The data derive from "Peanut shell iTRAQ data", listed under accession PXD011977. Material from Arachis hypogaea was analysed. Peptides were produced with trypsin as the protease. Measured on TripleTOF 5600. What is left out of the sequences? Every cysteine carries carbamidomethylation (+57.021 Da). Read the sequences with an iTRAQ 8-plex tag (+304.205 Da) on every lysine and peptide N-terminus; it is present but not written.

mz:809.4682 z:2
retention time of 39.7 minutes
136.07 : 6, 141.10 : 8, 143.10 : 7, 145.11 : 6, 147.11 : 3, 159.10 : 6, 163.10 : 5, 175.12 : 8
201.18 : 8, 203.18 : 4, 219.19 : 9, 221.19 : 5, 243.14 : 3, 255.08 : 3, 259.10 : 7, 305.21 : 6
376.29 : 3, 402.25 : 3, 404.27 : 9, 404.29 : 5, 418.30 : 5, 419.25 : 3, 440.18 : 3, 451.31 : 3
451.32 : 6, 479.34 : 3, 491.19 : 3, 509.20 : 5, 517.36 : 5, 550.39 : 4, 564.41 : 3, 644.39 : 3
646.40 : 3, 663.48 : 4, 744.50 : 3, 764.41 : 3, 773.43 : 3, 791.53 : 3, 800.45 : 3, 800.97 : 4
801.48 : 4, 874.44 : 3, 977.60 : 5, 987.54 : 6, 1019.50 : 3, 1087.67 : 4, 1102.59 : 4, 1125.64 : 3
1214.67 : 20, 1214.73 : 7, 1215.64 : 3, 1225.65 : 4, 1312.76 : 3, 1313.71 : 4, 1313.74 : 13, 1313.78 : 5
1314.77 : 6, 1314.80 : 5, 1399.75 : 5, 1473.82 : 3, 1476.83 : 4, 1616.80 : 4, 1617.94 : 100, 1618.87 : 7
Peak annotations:
- 175.12: y1+
- 402.25: y3+
- 404.27: b1+
- 517.36: b2+
- 744.50: b4+
- 800.97: precursor-NH3++
- 987.54: y8+
- 1087.67: b7+
- 1214.67: y10+
- 1312.76: b9-NH3+
- 1617.94: precursor+
Possible sequences:
1) VLNLTELELNR | secure
PTMs: only the fixed ones | Theoretical neutral mass: 1616.9404 Da | Error: -11.5 ppm | Bonds covered: 7 of 10 | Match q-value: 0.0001 | Observed mass: 1616.922 Da | Order not fixed by the main ion series: T5-L7, L9-N10